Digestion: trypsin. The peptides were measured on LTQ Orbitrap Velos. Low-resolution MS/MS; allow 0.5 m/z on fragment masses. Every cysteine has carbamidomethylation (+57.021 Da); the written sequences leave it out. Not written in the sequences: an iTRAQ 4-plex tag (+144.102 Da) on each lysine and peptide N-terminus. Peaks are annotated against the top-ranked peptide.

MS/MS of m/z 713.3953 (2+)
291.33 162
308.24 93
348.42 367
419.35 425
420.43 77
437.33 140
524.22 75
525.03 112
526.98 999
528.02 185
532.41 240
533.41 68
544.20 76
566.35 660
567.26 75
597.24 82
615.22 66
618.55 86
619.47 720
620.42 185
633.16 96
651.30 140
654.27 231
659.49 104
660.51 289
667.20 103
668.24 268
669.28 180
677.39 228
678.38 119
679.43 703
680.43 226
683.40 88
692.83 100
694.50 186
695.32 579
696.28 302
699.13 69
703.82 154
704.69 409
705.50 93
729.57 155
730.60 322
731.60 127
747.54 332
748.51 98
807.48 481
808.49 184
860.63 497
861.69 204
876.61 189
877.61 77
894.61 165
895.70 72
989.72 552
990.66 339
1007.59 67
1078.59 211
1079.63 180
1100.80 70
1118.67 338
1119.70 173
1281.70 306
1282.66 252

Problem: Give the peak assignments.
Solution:
291.33 y1 +K
348.42 y2 +G
419.35 y3 +A
532.41 y4 +L
619.47 y5 +S
747.54 y6 +Q
860.63 y7 +L
989.72 y8 +E
1118.67 y9 +E
308.24 b1 +Y
437.33 b2 +E
566.35 b3 +E
679.43 b4 +L
807.48 b5 +Q
894.61 b6 +S
1007.59 b7 +L
1078.59 b8 +A
1100.80 y9-H2O
704.69 precursor-H2O 2+
420.43 y3 isotope
533.41 y4 isotope
567.26 b3 isotope
620.42 y5 isotope
680.43 b4 isotope
748.51 y6 isotope
808.49 b5 isotope
861.69 y7 isotope
895.70 b6 isotope
990.66 y8 isotope
1079.63 b8 isotope
1119.70 y9 isotope

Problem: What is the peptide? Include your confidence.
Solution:
- YEELQSLAGK - 99%

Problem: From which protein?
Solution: Keratin, type II cytoskeletal 8 (KRT8, P05787), residues 286 to 295.